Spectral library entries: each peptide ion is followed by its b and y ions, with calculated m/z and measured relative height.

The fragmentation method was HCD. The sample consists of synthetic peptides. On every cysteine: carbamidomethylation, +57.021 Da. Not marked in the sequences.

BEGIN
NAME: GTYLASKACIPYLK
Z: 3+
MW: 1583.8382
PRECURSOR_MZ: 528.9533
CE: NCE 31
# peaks
147.113 ... 214 [y1]
159.076 ... 188 [b2]
260.197 ... 148 [y2]
260.660 ... 39 [y4++]
322.140 ... 89 [b3]
423.260 ... 41 [y3]
435.224 ... 18 [b4]
496.784 ... 161 [y8++]
520.313 ... 488 [y4]
540.299 ... 270 [y9++]
575.818 ... 999 [y10++]
632.360 ... 574 [y11++]
713.892 ... 256 [y12++]
793.428 ... 182 [y6]
864.465 ... 353 [y7]
952.456 ... 12 [b9]
992.560 ... 33 [y8]
1079.592 ... 57 [y9]
1150.629 ... 69 [y10]
END

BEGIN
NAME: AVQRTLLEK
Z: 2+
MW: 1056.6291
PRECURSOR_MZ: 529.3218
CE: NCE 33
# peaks
147.113 ... 999 [y1]
171.113 ... 197 [b2]
276.155 ... 517 [y2]
278.664 ... 58 [b5++]
299.171 ... 30 [b3]
335.206 ... 100 [b6++]
389.239 ... 215 [y3]
391.748 ... 30 [b7++]
444.269 ... 153 [y7++]
455.272 ... 131 [b4]
456.269 ... 33 [b8++]
493.803 ... 190 [y8++]
502.324 ... 37 [y4]
556.320 ... 201 [b5]
603.371 ... 45 [y5]
669.404 ... 643 [b6]
759.472 ... 96 [y6]
782.488 ... 884 [b7]
887.531 ... 290 [y7]
911.531 ... 768 [b8]
986.599 ... 21 [y8]
END

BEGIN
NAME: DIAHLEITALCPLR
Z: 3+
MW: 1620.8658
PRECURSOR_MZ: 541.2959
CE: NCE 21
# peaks
175.119 ... 30 [y1]
193.132 ... 54 [y3++]
229.118 ... 23 [b2]
273.147 ... 182 [y4++]
288.203 ... 9 [y2]
329.689 ... 293 [y5++]
340.174 ... 18 [b6++]
365.207 ... 117 [y6++]
385.256 ... 685 [y3]
396.716 ... 27 [b7++]
415.731 ... 129 [y7++]
437.214 ... 9 [b4]
447.240 ... 197 [b8++]
472.273 ... 20 [y8++]
482.759 ... 263 [b9++]
539.301 ... 198 [b10++]
545.286 ... 999 [y4]
550.298 ... 14 [b5]
619.316 ... 56 [b11++]
658.370 ... 486 [y5]
661.866 ... 3 [y11++]
667.842 ... 4 [b12++]
679.341 ... 159 [b6]
697.385 ... 102 [y12++]
729.408 ... 261 [y6]
792.425 ... 235 [b7]
830.455 ... 96 [y7]
893.473 ... 142 [b8]
943.539 ... 5 [y8]
964.510 ... 341 [b9]
1077.594 ... 131 [b10]
1237.625 ... 18 [b11]
END

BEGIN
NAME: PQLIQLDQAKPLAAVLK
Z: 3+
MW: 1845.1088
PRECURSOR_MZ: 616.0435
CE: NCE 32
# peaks
147.113 ... 335 [y1]
226.119 ... 999 [b2]
260.197 ... 353 [y2]
339.203 ... 537 [b3]
356.242 ... 91 [y7++]
359.265 ... 85 [y3]
420.289 ... 52 [y8++]
430.302 ... 85 [y4]
452.287 ... 405 [b4]
501.340 ... 77 [y5]
519.837 ... 50 [y10++]
568.327 ... 18 [b10++]
577.351 ... 84 [y11++]
580.345 ... 173 [b5]
614.424 ... 46 [y6]
633.893 ... 146 [y12++]
693.429 ... 114 [b6]
697.922 ... 237 [y13++]
711.476 ... 817 [y7]
744.433 ... 48 [b14++]
754.464 ... 347 [y14++]
793.967 ... 19 [b15++]
808.456 ... 129 [b7]
811.006 ... 431 [y15++]
839.571 ... 137 [y8]
875.035 ... 112 [y16++]
910.608 ... 111 [y9]
936.515 ... 41 [b8]
1007.552 ... 114 [b9]
1038.667 ... 67 [y10]
1135.647 ... 53 [b10]
1153.694 ... 114 [y11]
1232.700 ... 10 [b11]
1266.778 ... 76 [y12]
1394.837 ... 27 [y13]
END

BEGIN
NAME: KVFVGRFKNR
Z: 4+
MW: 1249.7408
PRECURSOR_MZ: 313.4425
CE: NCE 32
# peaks
175.119 ... 679 [y1]
228.171 ... 45 [b2]
289.162 ... 355 [y2]
360.717 ... 97 [y5++]
375.239 ... 86 [b3]
389.228 ... 999 [y6++]
417.257 ... 132 [y3]
438.762 ... 809 [y7++]
512.296 ... 552 [y8++]
564.325 ... 386 [y4]
720.426 ... 58 [y5]
END

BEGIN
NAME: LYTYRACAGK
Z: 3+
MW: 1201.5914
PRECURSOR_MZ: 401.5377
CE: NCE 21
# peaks
147.113 ... 12 [y1]
204.134 ... 13 [y2]
275.171 ... 6 [y3]
277.155 ... 54 [b2]
331.674 ... 4 [y6++]
378.202 ... 5 [b3]
413.205 ... 48 [y7++]
435.202 ... 2 [y4]
463.729 ... 999 [y8++]
464.721 ... 70 [b7++]
506.239 ... 7 [y5]
528.750 ... 2 [b9++]
545.261 ... 582 [y9++]
662.340 ... 3 [y6]
825.404 ... 5 [y7]
926.451 ... 1 [y8]
END

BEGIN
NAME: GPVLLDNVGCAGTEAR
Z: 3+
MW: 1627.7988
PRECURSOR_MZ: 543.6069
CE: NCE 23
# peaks
155.081 ... 403 [b2]
246.156 ... 190 [y2]
254.150 ... 378 [b3]
367.234 ... 496 [b4]
411.182 ... 259 [y8++]
480.318 ... 807 [b5]
533.268 ... 999 [y5]
604.305 ... 893 [y6]
688.335 ... 260 [y13++]
709.388 ... 774 [b7]
764.336 ... 363 [y7]
821.357 ... 645 [y8]
865.478 ... 498 [b9]
1025.508 ... 405 [b10]
END

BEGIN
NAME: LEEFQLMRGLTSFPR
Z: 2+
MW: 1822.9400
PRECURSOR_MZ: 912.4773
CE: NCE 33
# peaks
175.119 ... 682 [y1]
243.134 ... 444 [b2]
272.172 ... 274 [y2]
372.177 ... 321 [b3]
506.272 ... 63 [y4]
519.245 ... 70 [b4]
607.320 ... 89 [y5]
647.304 ... 89 [b5]
726.893 ... 620 [y12++]
777.425 ... 446 [y7]
791.414 ... 999 [y13++]
1047.529 ... 438 [b8]
1405.714 ... 182 [b12]
1552.783 ... 187 [b13]
END

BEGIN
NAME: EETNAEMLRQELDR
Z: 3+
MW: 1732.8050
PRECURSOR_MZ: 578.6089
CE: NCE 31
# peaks
175.119 ... 270 [y1]
259.092 ... 107 [b2]
403.230 ... 64 [y3]
408.720 ... 148 [y6++]
465.262 ... 241 [y7++]
530.782 ... 615 [y8++]
532.273 ... 30 [y4]
595.303 ... 788 [y9++]
630.822 ... 947 [y10++]
660.331 ... 76 [y5]
687.843 ... 671 [y11++]
738.367 ... 999 [y12++]
802.888 ... 100 [y13++]
END

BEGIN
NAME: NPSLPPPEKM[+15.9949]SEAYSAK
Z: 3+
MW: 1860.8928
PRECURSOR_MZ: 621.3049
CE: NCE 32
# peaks
147.113 ... 78 [y1]
212.103 ... 167 [b2]
218.150 ... 28 [y2]
270.145 ... 10 [y5++]
299.135 ... 45 [b3]
305.182 ... 41 [y3]
412.219 ... 11 [b4]
468.245 ... 20 [y4]
509.272 ... 26 [b5]
515.747 ... 38 [y9++]
539.282 ... 32 [y5]
628.795 ... 123 [y11++]
668.325 ... 30 [y6]
677.321 ... 489 [y12++]
725.848 ... 999 [y13++]
755.357 ... 38 [y7]
782.390 ... 60 [y14++]
825.906 ... 45 [y15++]
902.392 ... 49 [y8]
1030.487 ... 12 [y9]
1256.583 ... 52 [y11]
1353.635 ... 34 [y12]
END

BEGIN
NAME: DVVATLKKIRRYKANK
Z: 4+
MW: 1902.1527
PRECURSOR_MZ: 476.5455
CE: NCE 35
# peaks
147.113 ... 162 [y1]
215.103 ... 499 [b2]
261.156 ... 27 [y2]
314.171 ... 56 [b3]
332.193 ... 15 [y3]
473.309 ... 85 [y11+++]
481.965 ... 46 [b12+++]
506.991 ... 388 [y12+++]
524.663 ... 326 [b13+++]
524.822 ... 44 [y8++]
530.670 ... 999 [y13+++]
563.693 ... 791 [y14+++]
588.870 ... 127 [y9++]
652.917 ... 250 [y10++]
709.459 ... 272 [y11++]
722.443 ... 145 [b12++]
759.983 ... 669 [y12++]
786.491 ... 117 [b13++]
795.502 ... 587 [y13++]
END

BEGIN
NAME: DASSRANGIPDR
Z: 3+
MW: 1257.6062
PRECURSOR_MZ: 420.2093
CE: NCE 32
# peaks
175.119 ... 421 [y1]
187.071 ... 148 [b2]
194.103 ... 87 [y3++]
274.103 ... 6 [b3]
279.156 ... 8 [y5++]
290.146 ... 48 [y2]
387.199 ... 627 [y3]
449.746 ... 18 [y8++]
485.241 ... 6 [b10++]
493.262 ... 145 [y9++]
517.237 ... 24 [b5]
536.778 ... 999 [y10++]
557.304 ... 56 [y5]
572.297 ... 56 [y11++]
588.274 ... 4 [b6]
671.347 ... 28 [y6]
702.317 ... 10 [b7]
742.384 ... 44 [y7]
759.338 ... 168 [b8]
872.422 ... 6 [b9]
969.475 ... 4 [b10]
END

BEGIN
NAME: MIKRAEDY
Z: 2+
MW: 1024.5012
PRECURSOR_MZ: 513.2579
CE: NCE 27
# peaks
182.081 ... 203 [y1]
245.132 ... 155 [b2]
297.108 ... 190 [y2]
422.721 ... 834 [b7++]
447.738 ... 138 [y7++]
729.408 ... 161 [b6]
781.384 ... 999 [y6]
894.468 ... 189 [y7]
END